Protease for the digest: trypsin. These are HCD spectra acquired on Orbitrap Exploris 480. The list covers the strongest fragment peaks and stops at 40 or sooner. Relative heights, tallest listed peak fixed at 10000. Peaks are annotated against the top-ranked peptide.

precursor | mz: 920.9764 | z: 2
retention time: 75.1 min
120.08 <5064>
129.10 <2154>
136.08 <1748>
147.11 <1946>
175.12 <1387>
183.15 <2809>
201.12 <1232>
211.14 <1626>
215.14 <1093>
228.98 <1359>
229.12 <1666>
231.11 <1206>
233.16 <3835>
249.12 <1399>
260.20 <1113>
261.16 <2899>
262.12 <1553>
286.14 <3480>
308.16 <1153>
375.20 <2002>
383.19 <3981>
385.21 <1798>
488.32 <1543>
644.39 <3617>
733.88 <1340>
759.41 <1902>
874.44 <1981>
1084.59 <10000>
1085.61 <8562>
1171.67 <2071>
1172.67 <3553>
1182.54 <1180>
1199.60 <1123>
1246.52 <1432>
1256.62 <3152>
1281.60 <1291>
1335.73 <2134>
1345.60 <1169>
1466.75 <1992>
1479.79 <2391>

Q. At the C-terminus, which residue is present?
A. Residue: lysine (K).

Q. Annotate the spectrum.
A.
1084.59  y(10)
120.08  Imm-F
383.19  int(PLGD)
233.16  a(2)
644.39  y(6)
286.14  int(LGD)
1256.62  y(12)
261.16  b(2)
183.15  int(PL-CO)
129.10  y(1)-H2O
375.20  b(3)
1466.75  y(14)
874.44  y(8)
147.11  y(1)
759.41  y(7)
229.12  int(LD)
211.14  int(PL)
262.12  int(FN)
733.88  y(14)++
201.12  int(LD-CO)
231.11  int(MV)
1199.60  y(11)
260.20  y(2)

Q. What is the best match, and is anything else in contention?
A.
#1 IFNPLGDPLDN(deam)GPMVIK (prob. 99%)